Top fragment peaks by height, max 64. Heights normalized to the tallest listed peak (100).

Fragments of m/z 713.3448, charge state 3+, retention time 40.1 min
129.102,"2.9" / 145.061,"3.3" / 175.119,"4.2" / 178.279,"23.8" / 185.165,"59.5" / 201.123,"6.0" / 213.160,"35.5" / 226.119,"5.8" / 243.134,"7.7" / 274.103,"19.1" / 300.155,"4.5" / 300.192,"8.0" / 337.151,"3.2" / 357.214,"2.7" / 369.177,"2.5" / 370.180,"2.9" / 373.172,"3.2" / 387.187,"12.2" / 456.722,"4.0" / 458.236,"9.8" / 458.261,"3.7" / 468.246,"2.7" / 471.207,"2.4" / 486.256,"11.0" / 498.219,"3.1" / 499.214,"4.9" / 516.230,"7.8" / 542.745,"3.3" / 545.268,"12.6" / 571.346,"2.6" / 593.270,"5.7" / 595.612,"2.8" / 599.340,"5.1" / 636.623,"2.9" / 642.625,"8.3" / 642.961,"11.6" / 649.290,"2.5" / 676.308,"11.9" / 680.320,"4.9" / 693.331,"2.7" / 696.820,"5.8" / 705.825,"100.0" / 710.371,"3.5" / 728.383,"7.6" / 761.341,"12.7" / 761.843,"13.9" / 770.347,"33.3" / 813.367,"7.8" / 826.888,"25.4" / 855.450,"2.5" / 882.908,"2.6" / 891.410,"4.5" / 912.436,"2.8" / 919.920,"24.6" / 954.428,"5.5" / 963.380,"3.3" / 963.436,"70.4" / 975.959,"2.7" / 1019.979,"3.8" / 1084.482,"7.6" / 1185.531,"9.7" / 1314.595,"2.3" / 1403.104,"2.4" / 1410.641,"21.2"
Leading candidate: VLSGEIEPQTGDVHMSPGER [confident, 99%]
Mass error: +0.7 ppm
Matched intensity: 89%
Bond coverage: 15 of 19
From protein: Uncharacterized ABC transporter ATP-binding protein YkpA (ykpA, O31716)
Residues: 46-65
Assigned peaks: y1 +R at 175.119, y4 +PGE at 458.236, y5 +S at 545.268, y6 +M at 676.308, y7 +H at 813.367, y8 +V at 912.436, y8^2 at 456.722, y10 +GD at 1084.482, y10^2 at 542.745, y11 +T at 1185.531, y11^2 at 593.270, y13 +PQ at 1410.641, y13^2 at 705.825, y14^2 +E at 770.347, y15^2 +I at 826.888, y16^2 +E at 891.410, y17^2 +G at 919.920, y18^2 +S at 963.436, y18^3 at 642.625, y19^2 +L at 1019.979, y19^3 at 680.320, b2 +VL at 213.160, b3 +S at 300.192, b4 +G at 357.214, b5 +E at 486.256, b6 +I at 599.340, b7 +E at 728.383, y13-H2O^2 at 696.820, y14-H2O^2 at 761.341, y18-H2O^2 at 954.428, b5-H2O at 468.246, b7-H2O at 710.371, a2 at 185.165, a5 at 458.261, a6 at 571.346, internal SG at 145.061, internal LS at 201.123, internal PQ at 226.119, internal EI at 243.134, internal SGE at 274.103, internal GEI at 300.155, internal TGDV at 373.172, internal LSGE at 387.187, internal PQTGD at 499.214, y18^3 M+1 at 642.961, y14-H2O^2 M+1 at 761.843

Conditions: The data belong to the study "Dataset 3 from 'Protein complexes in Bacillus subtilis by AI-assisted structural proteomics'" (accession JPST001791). Sample origin: Bacillus subtilis subsp. subtilis str. 168. Sample details: strain: 168; material: cells, soluble proteome; treatment: in-cell crosslinking with DSSO; extract: crosslinked peptides enriched by cation exchange and size exclusion chromatography. The protease used was trypsin. MS instrument: Orbitrap Fusion Lumos.